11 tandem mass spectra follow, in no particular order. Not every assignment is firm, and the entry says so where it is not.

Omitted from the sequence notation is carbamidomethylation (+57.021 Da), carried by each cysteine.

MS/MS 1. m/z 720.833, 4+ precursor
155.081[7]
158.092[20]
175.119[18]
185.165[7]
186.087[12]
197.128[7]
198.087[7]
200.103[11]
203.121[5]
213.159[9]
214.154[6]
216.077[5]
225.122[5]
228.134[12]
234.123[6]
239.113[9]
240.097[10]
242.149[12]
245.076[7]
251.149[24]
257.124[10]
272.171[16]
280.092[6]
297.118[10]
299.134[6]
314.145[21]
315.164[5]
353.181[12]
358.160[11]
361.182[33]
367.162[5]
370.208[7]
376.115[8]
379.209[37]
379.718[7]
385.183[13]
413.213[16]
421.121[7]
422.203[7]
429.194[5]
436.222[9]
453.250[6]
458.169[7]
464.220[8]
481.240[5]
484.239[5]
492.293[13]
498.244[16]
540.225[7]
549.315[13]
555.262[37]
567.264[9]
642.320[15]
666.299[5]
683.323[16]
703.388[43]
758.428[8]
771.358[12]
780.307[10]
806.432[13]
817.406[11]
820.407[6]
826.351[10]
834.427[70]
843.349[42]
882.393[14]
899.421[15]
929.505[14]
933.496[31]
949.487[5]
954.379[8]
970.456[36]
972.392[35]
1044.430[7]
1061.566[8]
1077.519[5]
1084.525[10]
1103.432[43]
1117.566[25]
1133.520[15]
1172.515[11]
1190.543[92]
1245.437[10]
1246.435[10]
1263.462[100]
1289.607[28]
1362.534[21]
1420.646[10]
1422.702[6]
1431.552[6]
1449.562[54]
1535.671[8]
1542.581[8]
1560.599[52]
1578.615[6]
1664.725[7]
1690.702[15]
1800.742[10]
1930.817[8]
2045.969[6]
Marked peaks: nothing assigned
Candidates, best first: unknown

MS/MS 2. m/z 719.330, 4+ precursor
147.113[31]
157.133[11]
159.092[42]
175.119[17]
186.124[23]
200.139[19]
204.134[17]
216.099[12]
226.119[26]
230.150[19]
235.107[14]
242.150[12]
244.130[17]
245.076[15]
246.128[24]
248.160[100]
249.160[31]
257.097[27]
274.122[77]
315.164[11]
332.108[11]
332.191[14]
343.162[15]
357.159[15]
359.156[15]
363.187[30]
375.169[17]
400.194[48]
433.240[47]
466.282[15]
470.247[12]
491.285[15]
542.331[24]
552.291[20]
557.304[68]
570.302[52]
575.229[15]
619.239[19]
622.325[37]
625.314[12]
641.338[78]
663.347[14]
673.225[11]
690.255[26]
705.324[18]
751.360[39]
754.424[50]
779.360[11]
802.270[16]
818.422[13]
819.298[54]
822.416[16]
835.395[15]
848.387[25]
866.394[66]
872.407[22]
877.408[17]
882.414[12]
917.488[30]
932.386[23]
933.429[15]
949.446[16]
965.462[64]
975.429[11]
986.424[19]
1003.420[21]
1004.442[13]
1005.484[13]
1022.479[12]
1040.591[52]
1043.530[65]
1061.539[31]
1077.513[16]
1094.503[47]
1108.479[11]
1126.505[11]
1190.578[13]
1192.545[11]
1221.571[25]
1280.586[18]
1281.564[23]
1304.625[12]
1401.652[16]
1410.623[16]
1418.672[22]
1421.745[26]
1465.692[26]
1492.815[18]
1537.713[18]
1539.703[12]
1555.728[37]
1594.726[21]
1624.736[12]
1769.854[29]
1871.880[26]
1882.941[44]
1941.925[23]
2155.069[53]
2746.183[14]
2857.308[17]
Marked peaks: nothing assigned
Candidates, best first: unidentified

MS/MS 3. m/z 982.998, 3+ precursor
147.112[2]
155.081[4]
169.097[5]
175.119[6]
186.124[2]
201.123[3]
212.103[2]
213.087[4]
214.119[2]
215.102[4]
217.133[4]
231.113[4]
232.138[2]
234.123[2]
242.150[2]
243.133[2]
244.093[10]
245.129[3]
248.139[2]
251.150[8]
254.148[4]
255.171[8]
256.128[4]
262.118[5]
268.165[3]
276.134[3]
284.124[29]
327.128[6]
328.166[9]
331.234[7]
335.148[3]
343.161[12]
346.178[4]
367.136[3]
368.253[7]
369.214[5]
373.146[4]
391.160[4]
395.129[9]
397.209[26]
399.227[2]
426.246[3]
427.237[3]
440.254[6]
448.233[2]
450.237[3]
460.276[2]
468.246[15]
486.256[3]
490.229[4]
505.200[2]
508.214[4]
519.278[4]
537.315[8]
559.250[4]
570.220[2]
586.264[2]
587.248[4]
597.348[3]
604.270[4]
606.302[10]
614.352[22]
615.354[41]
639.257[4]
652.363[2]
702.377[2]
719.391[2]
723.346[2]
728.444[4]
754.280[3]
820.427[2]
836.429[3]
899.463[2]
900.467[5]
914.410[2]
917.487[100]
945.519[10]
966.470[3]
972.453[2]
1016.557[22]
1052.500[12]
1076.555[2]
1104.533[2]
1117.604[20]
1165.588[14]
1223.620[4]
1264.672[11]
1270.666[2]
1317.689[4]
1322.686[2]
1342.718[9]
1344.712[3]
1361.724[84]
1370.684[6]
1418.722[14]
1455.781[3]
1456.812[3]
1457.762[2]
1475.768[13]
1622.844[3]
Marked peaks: nothing assigned
Candidates, best first: unknown

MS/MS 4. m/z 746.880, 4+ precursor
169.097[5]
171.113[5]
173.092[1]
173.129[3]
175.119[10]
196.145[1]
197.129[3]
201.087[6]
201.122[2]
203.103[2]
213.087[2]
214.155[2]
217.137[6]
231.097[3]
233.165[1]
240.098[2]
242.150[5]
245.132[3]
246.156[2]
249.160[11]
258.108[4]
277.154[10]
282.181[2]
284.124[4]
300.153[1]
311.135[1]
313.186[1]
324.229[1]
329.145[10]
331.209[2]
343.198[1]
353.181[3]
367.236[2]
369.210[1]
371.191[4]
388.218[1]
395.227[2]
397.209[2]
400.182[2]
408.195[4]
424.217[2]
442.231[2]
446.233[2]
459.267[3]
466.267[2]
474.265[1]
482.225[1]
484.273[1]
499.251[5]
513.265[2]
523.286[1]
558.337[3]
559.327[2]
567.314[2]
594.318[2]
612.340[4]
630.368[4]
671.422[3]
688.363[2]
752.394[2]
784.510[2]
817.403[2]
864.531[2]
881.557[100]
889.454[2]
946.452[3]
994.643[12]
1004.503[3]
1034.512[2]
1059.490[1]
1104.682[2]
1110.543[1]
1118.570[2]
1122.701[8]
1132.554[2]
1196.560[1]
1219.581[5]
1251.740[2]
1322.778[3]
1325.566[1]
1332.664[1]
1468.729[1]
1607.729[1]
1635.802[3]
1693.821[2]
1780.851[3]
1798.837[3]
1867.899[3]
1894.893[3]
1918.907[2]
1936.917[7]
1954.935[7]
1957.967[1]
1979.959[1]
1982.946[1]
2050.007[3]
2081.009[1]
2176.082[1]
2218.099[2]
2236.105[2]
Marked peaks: {"y1 +R": 175.119, "y5": 630.368, "y10^3": 442.231, "y12 +GS": 1468.729, "y17": 1867.899, "y18 +S": 1954.935, "y19^2 +I": 1034.512, "y21 +PA": 2236.105, "b2 +YI": 277.154, "b3 +M": 408.195, "y18-H2O": 1936.917, "y19-H2O": 2050.007, "y21-H2O": 2218.099, "a2": 249.160}
Candidates, best first: {"YIMILDPAISSSGPAGSYRPYDEGLRR": 0.99}

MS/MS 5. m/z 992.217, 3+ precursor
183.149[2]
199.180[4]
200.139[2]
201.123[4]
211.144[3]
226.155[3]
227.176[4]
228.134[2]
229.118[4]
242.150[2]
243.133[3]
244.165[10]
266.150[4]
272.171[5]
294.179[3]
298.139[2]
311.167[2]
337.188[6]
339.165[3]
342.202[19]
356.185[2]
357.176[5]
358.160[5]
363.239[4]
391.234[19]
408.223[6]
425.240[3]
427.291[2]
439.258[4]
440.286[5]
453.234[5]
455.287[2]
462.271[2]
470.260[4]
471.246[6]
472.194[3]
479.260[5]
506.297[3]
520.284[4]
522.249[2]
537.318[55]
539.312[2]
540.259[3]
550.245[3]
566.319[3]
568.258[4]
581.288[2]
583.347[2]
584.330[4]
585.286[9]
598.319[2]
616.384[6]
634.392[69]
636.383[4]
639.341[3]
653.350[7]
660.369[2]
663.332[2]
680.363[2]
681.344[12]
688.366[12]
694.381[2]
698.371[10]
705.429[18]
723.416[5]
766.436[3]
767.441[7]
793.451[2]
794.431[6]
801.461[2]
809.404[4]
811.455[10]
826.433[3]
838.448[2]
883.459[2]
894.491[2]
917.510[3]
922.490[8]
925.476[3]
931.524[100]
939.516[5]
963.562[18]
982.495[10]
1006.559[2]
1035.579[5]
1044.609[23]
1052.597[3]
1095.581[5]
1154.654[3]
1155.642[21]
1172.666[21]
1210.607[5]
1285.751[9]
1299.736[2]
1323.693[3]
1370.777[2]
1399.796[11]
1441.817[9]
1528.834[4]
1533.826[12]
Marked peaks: {"y2 +PR": 272.171, "y5 +PPA": 537.318, "y6 +V": 636.383, "y7 +S": 723.416, "y8 +D": 838.448, "y9 +S": 925.476, "y10 +G": 982.495, "y11 +L": 1095.581, "y12 +D": 1210.607, "y13 +L": 1323.693, "y15 +PL": 1533.826, "b2 +KP": 226.155, "b9": 767.441, "b11 +PV": 963.562, "b15": 1299.736, "b16 +A": 1370.777, "b17 +A": 1441.817, "y5-NH3": 520.284, "y13-H2O^2": 653.350, "y16-NH3^2": 794.431, "b5-NH3": 408.223, "b21-H2O^2": 931.524, "AGL internal": 242.150, "PPA internal": 266.150, "PVP internal": 294.179, "PPAA internal": 337.188, "LLD internal": 342.202, "PVPP internal": 391.234, "PLLD internal": 439.258, "LLDL internal": 455.287, "PVPPA internal": 462.271, "PPAAAA internal": 479.260}
Candidates, best first: {"KPAAGLSAAPVPPAAAAPLLDLGSDSVPPAPR": 0.98}

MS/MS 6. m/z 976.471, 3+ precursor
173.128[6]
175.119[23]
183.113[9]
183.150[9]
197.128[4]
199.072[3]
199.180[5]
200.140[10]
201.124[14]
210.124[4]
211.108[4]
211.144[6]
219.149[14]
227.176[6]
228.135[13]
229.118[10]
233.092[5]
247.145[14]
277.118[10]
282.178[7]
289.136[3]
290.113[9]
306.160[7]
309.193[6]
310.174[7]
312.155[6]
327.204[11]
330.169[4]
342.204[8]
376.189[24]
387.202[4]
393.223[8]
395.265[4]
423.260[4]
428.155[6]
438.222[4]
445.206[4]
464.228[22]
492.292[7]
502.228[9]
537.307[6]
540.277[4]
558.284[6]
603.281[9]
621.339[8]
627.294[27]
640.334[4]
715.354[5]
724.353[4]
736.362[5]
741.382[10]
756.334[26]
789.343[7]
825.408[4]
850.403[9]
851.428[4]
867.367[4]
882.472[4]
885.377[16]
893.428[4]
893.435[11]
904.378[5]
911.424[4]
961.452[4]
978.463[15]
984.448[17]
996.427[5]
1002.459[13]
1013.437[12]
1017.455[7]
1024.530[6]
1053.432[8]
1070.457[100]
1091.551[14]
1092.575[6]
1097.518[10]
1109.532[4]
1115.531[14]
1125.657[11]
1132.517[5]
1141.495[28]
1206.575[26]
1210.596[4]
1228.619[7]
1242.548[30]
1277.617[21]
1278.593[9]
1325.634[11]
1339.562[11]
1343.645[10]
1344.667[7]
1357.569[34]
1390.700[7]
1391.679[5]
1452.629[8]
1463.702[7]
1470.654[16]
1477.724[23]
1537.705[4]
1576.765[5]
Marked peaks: {"y1 +R": 175.119, "y2 +M": 306.160, "y4 +SA": 464.228, "y5 +Y": 627.294, "y6 +E": 756.334, "y7 +E": 885.377, "y8 +Q": 1013.437, "y9 +G": 1070.457, "y10 +A": 1141.495, "y11 +T": 1242.548, "y12 +D": 1357.569, "y13 +L": 1470.654, "b2 +QV": 228.135, "b3 +V": 327.204, "b7": 741.382, "b9 +TC": 1002.459, "b10 +L": 1115.531, "b11 +L": 1228.619, "b12 +D": 1343.645, "y2-NH3": 289.136, "y7-H2O": 867.367, "y9-NH3": 1053.432, "y12-H2O": 1339.562, "b2-H2O": 210.124, "b2-NH3": 211.108, "b3-H2O": 309.193, "b3-NH3": 310.174, "b4-NH3": 423.260, "b5-H2O": 537.307, "b7-NH3": 724.353, "b9-H2O": 984.448, "b12-H2O": 1325.634, "a2": 200.140, "parent^2": 1463.702, "LL-CO internal": 199.180, "ID-CO internal": 201.124, "LL internal": 227.176, "ID internal": 229.118, "LLD internal": 342.204}
Candidates, best first: {"QVVIDGETCLLDILDTAGQEEYSAMR as its M+1 isotope": 0.90}

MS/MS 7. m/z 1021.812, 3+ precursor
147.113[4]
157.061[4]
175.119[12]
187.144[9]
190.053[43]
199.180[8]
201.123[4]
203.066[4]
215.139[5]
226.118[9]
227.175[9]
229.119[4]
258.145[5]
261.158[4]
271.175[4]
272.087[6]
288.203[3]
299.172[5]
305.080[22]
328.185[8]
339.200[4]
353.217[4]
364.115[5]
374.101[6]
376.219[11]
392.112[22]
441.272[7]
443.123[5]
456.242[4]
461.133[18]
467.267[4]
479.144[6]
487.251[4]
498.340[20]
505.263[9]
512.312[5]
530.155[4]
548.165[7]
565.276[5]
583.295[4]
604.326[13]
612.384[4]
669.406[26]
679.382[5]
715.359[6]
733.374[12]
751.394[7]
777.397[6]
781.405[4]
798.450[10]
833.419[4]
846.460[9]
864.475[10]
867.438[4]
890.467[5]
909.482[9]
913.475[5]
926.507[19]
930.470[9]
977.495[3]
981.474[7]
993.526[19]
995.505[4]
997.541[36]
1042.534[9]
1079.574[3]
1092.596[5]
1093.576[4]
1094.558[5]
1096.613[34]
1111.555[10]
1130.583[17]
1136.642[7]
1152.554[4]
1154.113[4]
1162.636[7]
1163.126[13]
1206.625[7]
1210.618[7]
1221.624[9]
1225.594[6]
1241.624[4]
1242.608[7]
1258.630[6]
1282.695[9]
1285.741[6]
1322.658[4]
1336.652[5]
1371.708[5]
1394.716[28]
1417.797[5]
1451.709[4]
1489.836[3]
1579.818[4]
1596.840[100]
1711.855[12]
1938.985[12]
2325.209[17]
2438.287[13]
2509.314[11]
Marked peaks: {"y1 +K": 147.113, "y3 +TQ": 376.219, "y4 +E": 505.263, "y5 +V": 604.326, "y6 +E": 733.374, "y7 +I": 846.460, "y8 +F": 993.526, "y9 +H": 1130.583, "y10 +Q": 1258.630, "y11 +L": 1371.708, "y13 +PQ": 1596.840, "y14 +D": 1711.855, "y17 +GAV": 1938.985, "y26^2": 1336.652, "b1 +(ac)-M(ox)": 190.053, "b2 +D": 305.080, "b3 +S": 392.112, "b4 +S": 479.144, "y2-NH3": 258.145, "y4-H2O": 487.251, "y6-H2O": 715.359, "y10-NH3": 1241.624, "y13-NH3": 1579.818, "b3-H2O": 374.101, "b4-H2O": 461.133, "b5-H2O": 548.165, "a3": 364.115, "GAGL internal": 299.172, "PQL internal": 339.200}
Candidates, best first: {"(ac)-M(ox)DSSSSSSGAGLGAVDPQLQHFIEVETQK": 0.99}

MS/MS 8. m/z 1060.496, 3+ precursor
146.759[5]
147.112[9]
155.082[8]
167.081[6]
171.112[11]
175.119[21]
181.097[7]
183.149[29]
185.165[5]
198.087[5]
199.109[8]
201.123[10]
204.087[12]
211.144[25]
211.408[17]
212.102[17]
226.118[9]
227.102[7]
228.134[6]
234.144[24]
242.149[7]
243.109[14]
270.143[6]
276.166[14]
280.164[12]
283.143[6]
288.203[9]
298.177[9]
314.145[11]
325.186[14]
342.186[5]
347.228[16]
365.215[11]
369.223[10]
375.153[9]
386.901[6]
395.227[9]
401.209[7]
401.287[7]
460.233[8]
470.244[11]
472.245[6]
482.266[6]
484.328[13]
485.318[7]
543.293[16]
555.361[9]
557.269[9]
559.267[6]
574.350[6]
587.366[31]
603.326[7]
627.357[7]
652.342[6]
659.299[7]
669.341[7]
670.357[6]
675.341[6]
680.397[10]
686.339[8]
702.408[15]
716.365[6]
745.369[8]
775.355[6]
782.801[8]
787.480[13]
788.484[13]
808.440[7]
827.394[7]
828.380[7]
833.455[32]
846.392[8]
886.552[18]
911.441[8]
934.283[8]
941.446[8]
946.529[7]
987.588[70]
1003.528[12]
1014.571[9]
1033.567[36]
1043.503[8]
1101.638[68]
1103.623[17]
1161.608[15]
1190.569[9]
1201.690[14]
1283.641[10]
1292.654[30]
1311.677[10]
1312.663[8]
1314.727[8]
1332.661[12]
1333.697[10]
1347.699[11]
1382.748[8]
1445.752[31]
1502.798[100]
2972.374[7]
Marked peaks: {"y1 +K": 147.112, "y2 +S": 234.144, "y3 +L": 347.228, "y5 +NL": 574.350, "y6 +Q": 702.408, "y7 +M": 833.455, "y8 +I": 946.529, "y9 +S": 1033.567, "y10 +Q": 1161.608, "y11 +M": 1292.654, "y13 +PI": 1502.798, "y14^2 +L": 808.440, "GLG internal": 228.134, "PIMQS internal": 557.269, "PIMQSI internal": 670.357}
Candidates, best first: {"AMEGLGM(ox)DDGDGDGNILPIMQSIMQNLLSK": 0.50, "AM(ox)EGLGMDDGDGDGNILPIMQSIMQNLLSK": 0.40}

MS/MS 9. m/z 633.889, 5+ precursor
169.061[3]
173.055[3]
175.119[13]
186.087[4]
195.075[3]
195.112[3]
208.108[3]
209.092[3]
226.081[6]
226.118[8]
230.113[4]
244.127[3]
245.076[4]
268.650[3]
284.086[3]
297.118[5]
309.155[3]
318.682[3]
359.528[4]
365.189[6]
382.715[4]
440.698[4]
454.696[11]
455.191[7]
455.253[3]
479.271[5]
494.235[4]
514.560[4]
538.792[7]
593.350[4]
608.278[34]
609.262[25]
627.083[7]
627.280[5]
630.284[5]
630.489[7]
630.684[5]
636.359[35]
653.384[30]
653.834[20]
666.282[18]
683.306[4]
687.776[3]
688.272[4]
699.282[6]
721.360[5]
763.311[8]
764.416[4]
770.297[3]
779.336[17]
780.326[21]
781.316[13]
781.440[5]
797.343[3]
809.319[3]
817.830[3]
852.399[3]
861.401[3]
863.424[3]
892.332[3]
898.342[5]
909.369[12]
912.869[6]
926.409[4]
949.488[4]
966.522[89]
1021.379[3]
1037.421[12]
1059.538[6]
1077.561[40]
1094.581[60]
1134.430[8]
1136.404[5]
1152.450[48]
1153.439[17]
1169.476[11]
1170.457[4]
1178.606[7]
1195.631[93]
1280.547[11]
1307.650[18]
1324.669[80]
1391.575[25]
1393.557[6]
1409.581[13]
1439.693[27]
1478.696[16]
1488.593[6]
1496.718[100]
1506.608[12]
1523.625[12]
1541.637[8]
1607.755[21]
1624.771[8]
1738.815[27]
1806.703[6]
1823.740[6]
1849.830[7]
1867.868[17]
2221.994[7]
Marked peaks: {"y1 +R": 175.119, "y11^2": 608.278, "y18": 1867.868, "y28^2": 1496.718, "b5": 627.280, "b8 +QNG": 926.409, "b15^2": 861.401, "y21-H2O": 2221.994, "b5-H2O": 609.262, "b8-NH3": 909.369, "b9-NH3": 1037.421, "b15-H2O^2": 852.399, "parent-H2O^5": 630.284, "parent-NH3^5": 630.489, "parent-NH3^5 isotope": 630.684}
Candidates, best first: {"(ac)-MDQPLQNGQEDRPLGGGDGHQPAANNHNR": 0.90}

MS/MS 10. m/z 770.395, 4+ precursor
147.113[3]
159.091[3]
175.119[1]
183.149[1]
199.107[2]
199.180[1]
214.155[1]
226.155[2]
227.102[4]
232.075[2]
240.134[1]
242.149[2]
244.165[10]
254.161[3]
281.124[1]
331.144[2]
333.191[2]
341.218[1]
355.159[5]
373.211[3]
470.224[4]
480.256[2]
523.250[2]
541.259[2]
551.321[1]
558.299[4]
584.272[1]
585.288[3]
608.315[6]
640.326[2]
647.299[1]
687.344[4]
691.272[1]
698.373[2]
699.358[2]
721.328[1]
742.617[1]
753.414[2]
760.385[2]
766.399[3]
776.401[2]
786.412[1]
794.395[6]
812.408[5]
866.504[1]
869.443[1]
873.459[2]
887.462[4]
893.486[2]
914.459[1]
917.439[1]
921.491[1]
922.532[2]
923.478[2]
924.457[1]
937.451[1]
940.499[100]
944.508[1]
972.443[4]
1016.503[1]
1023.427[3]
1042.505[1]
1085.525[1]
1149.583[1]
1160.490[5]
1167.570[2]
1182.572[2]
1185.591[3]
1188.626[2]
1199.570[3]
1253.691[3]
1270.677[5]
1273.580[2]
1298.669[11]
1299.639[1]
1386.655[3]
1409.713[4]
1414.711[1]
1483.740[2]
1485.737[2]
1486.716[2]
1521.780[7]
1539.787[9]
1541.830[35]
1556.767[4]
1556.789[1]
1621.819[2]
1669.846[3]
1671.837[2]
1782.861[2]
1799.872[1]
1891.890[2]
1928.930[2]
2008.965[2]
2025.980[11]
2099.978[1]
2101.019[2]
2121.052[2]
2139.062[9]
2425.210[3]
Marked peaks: {"y1 +K": 147.113, "y2 +W": 333.191, "y5 +PEQ": 687.344, "y7 +PR": 940.499, "y12": 1409.713, "y16": 1891.890, "y18 +HA": 2099.978, "y21 +VLL": 2425.210, "b7": 753.414, "b8 +L": 866.504, "b15": 1669.846, "b20": 2139.062, "y7-NH3": 923.478, "b20-H2O": 2121.052, "a2": 183.149, "parent^2": 1539.787, "PEQ internal": 355.159, "PTGVD internal": 470.224, "PRPE internal": 480.256, "PEQSV internal": 541.259, "PRPEQ internal": 608.315, "PEQSVV internal": 640.326, "PRPEQW internal": 794.395, "imm W": 159.091}
Candidates, best first: {"IPEQSVVLLHACAHNPTGVDPRPEQWK": 0.90}

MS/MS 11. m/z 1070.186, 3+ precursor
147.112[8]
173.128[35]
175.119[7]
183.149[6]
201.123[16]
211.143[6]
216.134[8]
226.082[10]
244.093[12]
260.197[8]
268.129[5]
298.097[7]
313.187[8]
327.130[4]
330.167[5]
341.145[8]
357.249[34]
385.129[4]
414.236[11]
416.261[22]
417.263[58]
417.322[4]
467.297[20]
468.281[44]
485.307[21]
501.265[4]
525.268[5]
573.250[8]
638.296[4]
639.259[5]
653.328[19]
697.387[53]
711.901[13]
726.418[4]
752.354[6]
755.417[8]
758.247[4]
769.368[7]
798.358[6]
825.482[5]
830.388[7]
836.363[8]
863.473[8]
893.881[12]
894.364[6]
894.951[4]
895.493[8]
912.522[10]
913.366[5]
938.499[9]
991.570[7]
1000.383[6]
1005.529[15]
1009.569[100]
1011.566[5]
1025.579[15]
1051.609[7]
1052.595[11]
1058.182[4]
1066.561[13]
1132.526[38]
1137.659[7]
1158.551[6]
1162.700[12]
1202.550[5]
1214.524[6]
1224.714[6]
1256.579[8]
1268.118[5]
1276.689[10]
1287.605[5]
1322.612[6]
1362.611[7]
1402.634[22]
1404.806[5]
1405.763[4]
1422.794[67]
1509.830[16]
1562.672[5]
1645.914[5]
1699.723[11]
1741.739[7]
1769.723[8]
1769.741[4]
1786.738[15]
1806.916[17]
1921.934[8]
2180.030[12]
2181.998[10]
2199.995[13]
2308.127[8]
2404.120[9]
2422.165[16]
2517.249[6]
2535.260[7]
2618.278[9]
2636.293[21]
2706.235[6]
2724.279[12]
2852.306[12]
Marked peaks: {"y1 +K": 147.112, "y2 +L": 260.197, "y3 +P": 357.249, "y4 +Q": 485.307, "y6 +PD": 697.387, "y7 +K": 825.482, "y8 +S": 912.522, "y9 +P": 1009.569, "y10 +K": 1137.659, "y13 +PTS": 1422.794, "y13^2": 711.901, "y14 +S": 1509.830, "y14^2": 755.417, "y16 +CH": 1806.916, "y17 +D": 1921.934, "y19 +EE": 2180.030, "y20 +K": 2308.127, "y21 +N": 2422.165, "y22 +L": 2535.260, "y22^2": 1268.118, "y23 +T": 2636.293, "b2 +SL": 201.123, "b3 +E": 330.167, "b5 +NE": 573.250, "b10": 1158.551, "b11 +E": 1287.605, "b12 +D": 1402.634, "b13 +C": 1562.672, "b14 +H": 1699.723, "b15 +S": 1786.738, "b15^2": 893.881, "b19": 2199.995, "b22^2 +PSK": 1256.579, "b24^2 +PD": 1362.611, "b25 +Q": 2852.306, "y4-H2O": 467.297, "y4-NH3": 468.281, "y8-NH3": 895.493, "y9-H2O": 991.570, "y13-NH3": 1405.763, "y16-H2O^2": 894.951, "y22-H2O": 2517.249, "y23-H2O": 2618.278, "b7-H2O": 769.368, "b15-NH3": 1769.723, "b19-H2O": 2181.998, "b24-H2O": 2706.235, "a2": 173.128, "PL-CO internal": 183.149, "PL internal": 211.143, "SK internal": 216.134, "EN-H2O internal": 226.082, "EN internal": 244.093, "CH internal": 298.097, "SKP internal": 313.187, "PDQ internal": 341.145, "CHS internal": 385.129, "PTSK internal": 414.236, "PSKPD internal": 525.268, "PSKPDQ internal": 653.328}
Candidates, best first: {"SLENETLNKEEDCHSPTSKPSKPDQPLK": 0.99}

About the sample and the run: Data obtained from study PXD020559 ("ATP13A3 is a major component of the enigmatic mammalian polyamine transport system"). Origin (species): Cricetulus griseus. The protease used was trypsin. The instrument was Q Exactive HF. Note that fragments of known charge are reported as if singly charged.